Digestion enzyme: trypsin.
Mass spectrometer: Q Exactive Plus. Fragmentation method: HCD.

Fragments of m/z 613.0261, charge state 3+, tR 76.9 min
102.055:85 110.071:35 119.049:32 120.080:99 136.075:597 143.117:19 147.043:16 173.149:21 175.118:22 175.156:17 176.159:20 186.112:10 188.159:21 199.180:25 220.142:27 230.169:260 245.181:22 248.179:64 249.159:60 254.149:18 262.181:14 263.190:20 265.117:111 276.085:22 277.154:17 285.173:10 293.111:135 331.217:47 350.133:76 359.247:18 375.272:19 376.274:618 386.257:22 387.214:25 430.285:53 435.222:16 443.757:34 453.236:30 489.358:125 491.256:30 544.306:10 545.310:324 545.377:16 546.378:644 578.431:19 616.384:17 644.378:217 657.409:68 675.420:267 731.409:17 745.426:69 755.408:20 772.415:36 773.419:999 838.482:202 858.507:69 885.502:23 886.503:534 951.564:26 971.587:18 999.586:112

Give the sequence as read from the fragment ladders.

In neutral form, the 3+ precursor at m/z 613.0261 has a mass of 1836.056 Da.

Beginning at water plus a proton (19.018), read the y ions from the C-terminus:
y1 376.274: +357.256 = K(+229.16)
y2 489.358: +113.084 = L/I
y3 546.378: +57.020 = G
y4 675.420: +129.042 = E
y5 838.482: +163.062 = Y
y6 951.564: +113.082 = L/I
The last y ion falls 885.50 short of MH+, which corresponds to a gap, left open

Here is the b series, read from the N-terminus and starting from a proton (1.007):
b1 331.217: +330.210 = T with the terminal +229.16
b2 430.285: +99.068 = V
b3 545.310: +115.025 = D
b4 644.378: +99.068 = V
b5 773.419: +129.041 = E
b6 886.503: +113.084 = L/I
b7 999.586: +113.083 = L/I

The peptide (tmt)-TVDVELIYEGIK(tmt) is the match, with a theoretical mass of 1836.065 Da. Caveat: nothing in these steps tells L from I.

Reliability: 0.99
Peak assignments: 102.055 is E immonium; 136.075 is Y immonium; 230.169 is whole tag; 245.181 is y2^2; 249.159 is internal-IY-CO; 265.117 is internal-YE-CO; 277.154 is internal-IY; 293.111 is internal-YE; 331.217 is b1; 350.133 is internal-YEG; 359.247 is y1-NH3; 376.274 is y1; 430.285 is b2; 489.358 is y2; 545.310 is b3; 546.378 is y3; 616.384 is a4; 644.378 is b4; 657.409 is y4-H2O; 675.420 is y4; 745.426 is a5; 755.408 is b5-H2O; 773.419 is b5; 838.482 is y5; 858.507 is a6; 886.503 is b6; 951.564 is y6; 971.587 is a7; 999.586 is b7